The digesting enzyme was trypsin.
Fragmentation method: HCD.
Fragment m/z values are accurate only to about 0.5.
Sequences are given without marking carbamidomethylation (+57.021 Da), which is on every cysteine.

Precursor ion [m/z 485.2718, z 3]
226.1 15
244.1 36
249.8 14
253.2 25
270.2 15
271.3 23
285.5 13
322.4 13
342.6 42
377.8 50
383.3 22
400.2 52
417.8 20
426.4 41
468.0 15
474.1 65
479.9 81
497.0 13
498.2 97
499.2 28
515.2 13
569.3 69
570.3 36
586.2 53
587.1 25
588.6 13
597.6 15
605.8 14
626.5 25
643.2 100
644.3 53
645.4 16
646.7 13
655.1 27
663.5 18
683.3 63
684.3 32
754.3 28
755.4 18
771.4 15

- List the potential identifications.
  1. LRLDANQGWRPK	0.99

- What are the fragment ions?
  244.1 (y2), 400.2 (y3), 586.2 (y4), 643.2 (y5), 771.4 (y6), 270.2 (b2), 383.3 (b3), 498.2 (b4), 249.8 (b4^2), 569.3 (b5), 683.3 (b6), 342.6 (b6^2), 605.8 (b10^2), 226.1 (y2-H2O), 754.3 (y6-NH3), 499.2 (b4 iso1), 587.1 (y4 iso1), 644.3 (y5 iso1), 684.3 (b6 iso1), 755.4 (y6-NH3 iso1)

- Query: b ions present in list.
  b2, b3, b4, b5, b6 and b10.

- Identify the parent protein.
  L-Ala-D/L-Glu epimerase (ykfB, O34508), residues 188 to 199.

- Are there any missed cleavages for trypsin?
  Yes; the enzyme missed 1, after R2.